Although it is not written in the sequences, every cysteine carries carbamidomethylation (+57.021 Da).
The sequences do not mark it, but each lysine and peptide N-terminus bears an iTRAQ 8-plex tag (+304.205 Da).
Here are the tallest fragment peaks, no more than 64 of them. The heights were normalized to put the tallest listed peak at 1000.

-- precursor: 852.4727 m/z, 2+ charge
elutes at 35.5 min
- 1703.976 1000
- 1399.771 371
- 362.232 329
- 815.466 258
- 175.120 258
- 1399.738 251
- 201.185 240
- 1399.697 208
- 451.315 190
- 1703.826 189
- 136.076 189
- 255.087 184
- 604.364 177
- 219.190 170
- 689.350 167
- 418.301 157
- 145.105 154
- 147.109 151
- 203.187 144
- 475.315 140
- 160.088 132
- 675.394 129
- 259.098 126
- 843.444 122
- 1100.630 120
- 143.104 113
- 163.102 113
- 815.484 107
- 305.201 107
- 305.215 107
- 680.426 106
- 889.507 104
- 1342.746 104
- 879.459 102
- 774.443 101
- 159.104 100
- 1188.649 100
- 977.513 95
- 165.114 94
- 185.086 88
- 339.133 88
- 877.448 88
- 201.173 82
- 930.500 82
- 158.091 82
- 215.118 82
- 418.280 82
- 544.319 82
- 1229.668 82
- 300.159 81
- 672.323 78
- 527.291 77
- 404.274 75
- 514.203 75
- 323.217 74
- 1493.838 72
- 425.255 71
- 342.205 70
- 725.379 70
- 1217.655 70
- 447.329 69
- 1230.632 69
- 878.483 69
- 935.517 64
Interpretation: GLEAVDTAVGQLAR
Posterior probability: 99%
Runners-up: n/a
Explained intensity: 24% | Bonds covered: 9 of 13 | Order not shown by the fragments: T7-V9, Q11-A13
Peak identities:
158.091	y1-17
175.120	y1
305.215	whole tag
362.232	b1
447.329	a2
475.315	b2
527.291	y5-17
544.319	y5
604.364	b3
675.394	b4
815.466	y8
889.507	b6
930.500	y9
1217.655	b10
1229.668	y12
1342.746	y13

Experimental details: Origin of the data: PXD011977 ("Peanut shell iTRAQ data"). The material is from Arachis hypogaea. Recorded for this sample: run type: fraction series; material: shell; extract: high-pH reversed-phase peptide fraction; itraq channels: mixed treatment conditions. The digesting enzyme was trypsin. These spectra were measured on TripleTOF 5600.